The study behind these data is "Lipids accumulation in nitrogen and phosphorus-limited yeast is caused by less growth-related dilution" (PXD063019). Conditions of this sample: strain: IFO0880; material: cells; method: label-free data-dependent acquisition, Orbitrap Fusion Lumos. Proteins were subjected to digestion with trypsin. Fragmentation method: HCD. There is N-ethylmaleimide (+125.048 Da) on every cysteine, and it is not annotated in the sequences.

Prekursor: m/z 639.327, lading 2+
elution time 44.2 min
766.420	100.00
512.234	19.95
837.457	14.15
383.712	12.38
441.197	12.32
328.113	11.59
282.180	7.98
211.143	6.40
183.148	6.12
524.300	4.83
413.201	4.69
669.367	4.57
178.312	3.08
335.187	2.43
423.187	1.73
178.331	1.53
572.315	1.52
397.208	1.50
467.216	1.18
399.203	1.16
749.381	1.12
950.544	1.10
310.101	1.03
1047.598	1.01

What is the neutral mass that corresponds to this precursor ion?
Multiplying (m/z − 1.00728) by 2 gives a neutral mass of 1276.639 Da.

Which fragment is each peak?
y5: 572.315
y6: 669.367
y6²⁺: 335.187
y7: 766.420
y7²⁺: 383.712
y8: 837.457
y9: 950.544
y10: 1047.598
y10²⁺: 524.300
b3: 328.113
b4: 441.197
b5: 512.234
b3-H2O: 310.101
b4-H2O: 423.187
a4: 413.201
int. PL-CO: 183.148
int. PL: 211.143
int. PLA: 282.180
int. DPLA: 397.208

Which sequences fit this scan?
DDPLAPPPNVSR
Reliability: almost certain, 99%